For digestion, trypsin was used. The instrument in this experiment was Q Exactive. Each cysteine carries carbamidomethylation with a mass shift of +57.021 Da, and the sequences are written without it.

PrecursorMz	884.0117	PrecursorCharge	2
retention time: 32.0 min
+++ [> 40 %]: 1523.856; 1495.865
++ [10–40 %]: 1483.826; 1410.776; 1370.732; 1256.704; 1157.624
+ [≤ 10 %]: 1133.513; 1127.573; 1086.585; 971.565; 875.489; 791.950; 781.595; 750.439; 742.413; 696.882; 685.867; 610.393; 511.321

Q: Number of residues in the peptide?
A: It has 17 residues.

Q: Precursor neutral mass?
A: A neutral mass of 1766.009 Da follows from (m/z − 1.00728) × 2.

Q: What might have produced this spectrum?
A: LAVLNVADNRISGSIPK
Estimated probability: 99%

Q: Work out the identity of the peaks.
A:
511.32: b5
610.39: b6
685.87: y13++
696.88: b14-H2O++
742.41: y14++
791.95: y15++
875.49: p-NH3++
971.57: y9
1086.59: y10
1157.62: y11
1256.70: y12
1370.73: y13
1410.78: b14
1483.83: y14
1495.87: a15
1523.86: b15

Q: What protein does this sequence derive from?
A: Leucine-rich repeat-containing N-terminal plant-type domain-containing protein (AN1_LOCUS13511, A0A654F948), residues 153 to 169; the same sequence is also encoded elsewhere (other genes: 1).

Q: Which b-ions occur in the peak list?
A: b5, b6, b14 and b15.